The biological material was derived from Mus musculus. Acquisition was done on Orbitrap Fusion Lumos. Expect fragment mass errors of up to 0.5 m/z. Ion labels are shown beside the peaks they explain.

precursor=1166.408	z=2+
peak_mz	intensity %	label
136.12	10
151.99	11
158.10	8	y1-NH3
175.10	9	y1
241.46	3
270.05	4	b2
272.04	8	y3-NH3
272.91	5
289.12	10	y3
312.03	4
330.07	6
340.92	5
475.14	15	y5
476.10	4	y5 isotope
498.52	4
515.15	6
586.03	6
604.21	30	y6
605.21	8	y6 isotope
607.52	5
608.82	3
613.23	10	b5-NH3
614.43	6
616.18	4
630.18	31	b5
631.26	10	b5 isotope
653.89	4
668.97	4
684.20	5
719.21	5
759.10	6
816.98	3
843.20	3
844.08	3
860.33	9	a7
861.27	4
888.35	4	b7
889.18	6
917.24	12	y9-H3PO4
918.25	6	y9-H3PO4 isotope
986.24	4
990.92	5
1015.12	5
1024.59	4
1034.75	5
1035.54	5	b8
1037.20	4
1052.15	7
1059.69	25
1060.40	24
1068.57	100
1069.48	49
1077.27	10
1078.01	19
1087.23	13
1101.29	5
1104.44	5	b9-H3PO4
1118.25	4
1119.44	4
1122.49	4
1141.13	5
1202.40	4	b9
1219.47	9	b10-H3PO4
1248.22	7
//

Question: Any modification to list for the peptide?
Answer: Yes. What should be reported: carbamidomethylation on C4, phosphorylation on S9 and phosphorylation on S11.

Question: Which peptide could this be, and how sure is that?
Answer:
- RIAC(+57.02)EEEFS(+79.97)DS(+79.97)DEEGEGGR (very strong)

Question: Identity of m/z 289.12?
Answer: Ion y3 is the peak at m/z 289.12: the last 3 residues (GGR), charge 1+.

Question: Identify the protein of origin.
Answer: Histone deacetylase 1 (Hdac1, O09106), residues 413 to 431.

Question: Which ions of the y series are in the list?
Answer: y1, y3, y5 and y6.

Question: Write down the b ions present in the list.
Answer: b2, b5, b7, b8 and b9.